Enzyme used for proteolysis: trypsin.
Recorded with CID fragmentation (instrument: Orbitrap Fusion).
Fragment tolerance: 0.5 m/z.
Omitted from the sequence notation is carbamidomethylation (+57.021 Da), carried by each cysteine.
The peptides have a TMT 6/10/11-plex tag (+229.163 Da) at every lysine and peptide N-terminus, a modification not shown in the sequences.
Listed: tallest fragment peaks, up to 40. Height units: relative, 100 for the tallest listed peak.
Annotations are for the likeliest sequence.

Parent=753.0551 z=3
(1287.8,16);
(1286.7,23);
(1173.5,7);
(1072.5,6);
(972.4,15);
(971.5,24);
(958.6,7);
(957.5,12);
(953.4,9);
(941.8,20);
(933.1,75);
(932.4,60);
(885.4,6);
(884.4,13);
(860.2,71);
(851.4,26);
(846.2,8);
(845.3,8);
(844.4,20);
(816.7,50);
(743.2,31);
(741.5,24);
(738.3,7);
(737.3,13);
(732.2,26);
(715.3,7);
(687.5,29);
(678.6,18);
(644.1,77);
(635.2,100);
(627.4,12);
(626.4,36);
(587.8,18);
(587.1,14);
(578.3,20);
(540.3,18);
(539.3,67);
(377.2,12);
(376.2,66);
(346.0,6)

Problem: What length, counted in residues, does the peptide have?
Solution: 16 residues in total.

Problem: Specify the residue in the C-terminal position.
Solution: It is lysine (K).

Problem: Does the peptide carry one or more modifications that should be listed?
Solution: Nope.

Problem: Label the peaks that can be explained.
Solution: y1 = 376.2, y1 13C = 377.2, y2 = 539.3, y2 13C = 540.3, b9-18^2+ = 578.3, b9^2+ = 587.1, y3 = 626.4, y3 13C = 627.4, b10^2+ = 644.1, b11-18^2+ = 678.6, b11^2+ = 687.5, b5 = 715.3, y4-18 = 737.3, b13^2+ = 816.7, b6 = 844.4, b6 13C = 845.3, b14-18^2+ or b14-17^2+ = 851.4, b14^2+ = 860.2, y5 = 884.4, y5 13C = 885.4, b15-18^2+ = 932.4, b15^2+ = 941.8, y6-18 = 953.4, b7 = 957.5, b7 13C = 958.6, y6 = 971.5, y6 13C = 972.4, b8 = 1072.5, b9 = 1173.5, b10 = 1286.7, b10 13C = 1287.8

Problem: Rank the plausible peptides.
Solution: DDAIAELDTLSEESYK, probability 99%

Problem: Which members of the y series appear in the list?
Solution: y1, y2, y3, y5 and y6.